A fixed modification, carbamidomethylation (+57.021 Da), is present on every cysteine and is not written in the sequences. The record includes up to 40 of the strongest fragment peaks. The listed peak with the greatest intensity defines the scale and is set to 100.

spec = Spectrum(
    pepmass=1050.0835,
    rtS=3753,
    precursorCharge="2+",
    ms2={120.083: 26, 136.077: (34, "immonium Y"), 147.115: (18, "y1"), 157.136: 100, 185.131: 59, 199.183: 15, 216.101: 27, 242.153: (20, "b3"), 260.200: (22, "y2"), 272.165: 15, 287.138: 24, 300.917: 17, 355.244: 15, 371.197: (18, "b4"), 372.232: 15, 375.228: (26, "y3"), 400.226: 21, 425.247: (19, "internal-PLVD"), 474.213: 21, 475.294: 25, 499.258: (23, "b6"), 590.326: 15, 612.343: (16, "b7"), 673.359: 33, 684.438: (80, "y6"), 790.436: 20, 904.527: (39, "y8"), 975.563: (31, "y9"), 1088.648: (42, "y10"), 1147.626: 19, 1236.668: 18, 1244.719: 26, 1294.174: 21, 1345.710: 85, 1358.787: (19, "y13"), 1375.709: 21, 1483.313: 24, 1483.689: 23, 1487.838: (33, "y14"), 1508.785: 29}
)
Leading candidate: AGLEGALENGVLAGYPLVDIK - confident
Chemical formula: C95H155N23O30
Calculated mass: 2098.1310 Da
Precursor error: +10.2 ppm
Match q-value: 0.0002
Source protein: Elongation factor G (fusA, A0AAW9K0V5)
Taxon: Carnobacterium maltaromaticum
Observed mass: 2098.152 Da
Order not fixed by the main ion series: A1-L3, G5-A6, N9-V11, G14-Y15, P16-V18

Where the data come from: Sample conditions: material: bacterial cells; medium: meat simulation medium; time: exponential growth phase. Peptides were generated by digestion with trypsin. The measurements used Q Exactive HF-X as the mass spectrometer and HCD for fragmentation.